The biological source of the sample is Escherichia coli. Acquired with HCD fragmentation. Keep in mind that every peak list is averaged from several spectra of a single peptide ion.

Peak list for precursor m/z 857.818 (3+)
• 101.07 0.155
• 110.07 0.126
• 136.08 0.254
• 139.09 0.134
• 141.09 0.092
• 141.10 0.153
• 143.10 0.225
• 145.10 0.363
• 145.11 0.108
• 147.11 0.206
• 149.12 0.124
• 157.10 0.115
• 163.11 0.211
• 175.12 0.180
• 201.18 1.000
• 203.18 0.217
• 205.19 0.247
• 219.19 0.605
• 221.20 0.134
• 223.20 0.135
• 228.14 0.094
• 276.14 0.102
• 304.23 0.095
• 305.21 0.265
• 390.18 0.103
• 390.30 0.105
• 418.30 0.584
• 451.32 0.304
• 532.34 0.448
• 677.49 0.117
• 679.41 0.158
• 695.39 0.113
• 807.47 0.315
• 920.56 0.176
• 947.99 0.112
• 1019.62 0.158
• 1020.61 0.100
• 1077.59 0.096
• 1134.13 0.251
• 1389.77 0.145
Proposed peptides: {"[iTRAQ8plex]-LNFQIVYPNDRDDLLK[iTRAQ8plex]": 0.99}
Mods: an iTRAQ 8-plex tag on the N-terminus and an iTRAQ 8-plex tag on K16
Matched intensity: 42%
Cleavages seen: 9 of 15
Protein match: Inducible lysine decarboxylase (cadA, P0A9H3)
Residues: 29-44
Taxon: Escherichia coli
Order taken from the database: P8-D13
Fragment ions:
| m/z | ion |
|---|---|
| 451.32 | y1 |
| 677.49 | y3 |
| 1389.77 | y9 |
| 695.39 | y9(2+) |
| 1077.59 | y15(2+) |
| 418.30 | b1 |
| 532.34 | b2 |
| 679.41 | b3 |
| 807.47 | b4 |
| 920.56 | b5 |
| 1019.62 | b6 |
| 947.99 | b13(2+) |
| 390.30 | a1 |
| 390.18 | NFQ internal |
| 101.07 | immonium Q |
| 136.08 | immonium Y |
| 305.21 | cleaved tag |